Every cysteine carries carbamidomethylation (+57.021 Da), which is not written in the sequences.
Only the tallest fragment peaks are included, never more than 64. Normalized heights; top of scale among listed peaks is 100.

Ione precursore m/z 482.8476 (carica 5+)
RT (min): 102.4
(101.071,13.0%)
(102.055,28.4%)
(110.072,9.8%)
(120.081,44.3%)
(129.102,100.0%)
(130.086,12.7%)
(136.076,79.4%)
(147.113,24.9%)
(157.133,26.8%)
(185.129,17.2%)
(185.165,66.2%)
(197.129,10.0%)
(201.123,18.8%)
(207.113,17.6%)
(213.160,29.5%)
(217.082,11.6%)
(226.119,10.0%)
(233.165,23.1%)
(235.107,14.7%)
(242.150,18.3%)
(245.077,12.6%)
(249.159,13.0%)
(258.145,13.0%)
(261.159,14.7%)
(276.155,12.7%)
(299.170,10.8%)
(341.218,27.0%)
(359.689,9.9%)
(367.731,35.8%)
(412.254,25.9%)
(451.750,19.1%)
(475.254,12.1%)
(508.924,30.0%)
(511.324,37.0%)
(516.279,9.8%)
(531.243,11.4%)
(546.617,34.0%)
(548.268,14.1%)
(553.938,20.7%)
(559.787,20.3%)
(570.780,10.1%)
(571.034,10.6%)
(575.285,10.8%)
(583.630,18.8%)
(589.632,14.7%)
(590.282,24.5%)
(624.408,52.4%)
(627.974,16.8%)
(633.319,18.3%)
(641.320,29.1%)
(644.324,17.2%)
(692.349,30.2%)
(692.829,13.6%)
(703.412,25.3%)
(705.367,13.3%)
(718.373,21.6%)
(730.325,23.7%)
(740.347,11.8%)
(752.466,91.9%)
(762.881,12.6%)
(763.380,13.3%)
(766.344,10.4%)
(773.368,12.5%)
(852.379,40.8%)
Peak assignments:
147.113: y(1)
276.155: y(2)
475.254: y(4)
590.282: y(5)
718.373: y(6)
359.689: y(6)^2
451.750: y(8)^2
559.787: y(10)^2
641.320: y(11)^2
705.367: y(12)^2
762.881: y(13)^2
508.924: y(13)^3
546.617: y(14)^3
589.632: y(15)^3
627.974: y(16)^3
644.324: b(6)
773.368: b(7)
129.102: y(1)-H2O
130.086: y(1)-NH3
258.145: y(2)-H2O
101.071: imm Q
102.055: imm E
136.076: imm Y
763.380: y(13)^2 isotope
Putative peptide: LKGTEDELDKYSEALKDAQEK (0.99)
Chemical formula: C103H168N26O40; Monoisotopic mass: 2409.1911 Da; Precursor mass error: +4.4 ppm; Share of listed intensity explained: 39%; Bonds covered: 13 of 20; Neutral mass: 2409.202 Da

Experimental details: Source species: Homo sapiens. Digestion of the proteins employed trypsin. MS/MS fragmentation: HCD.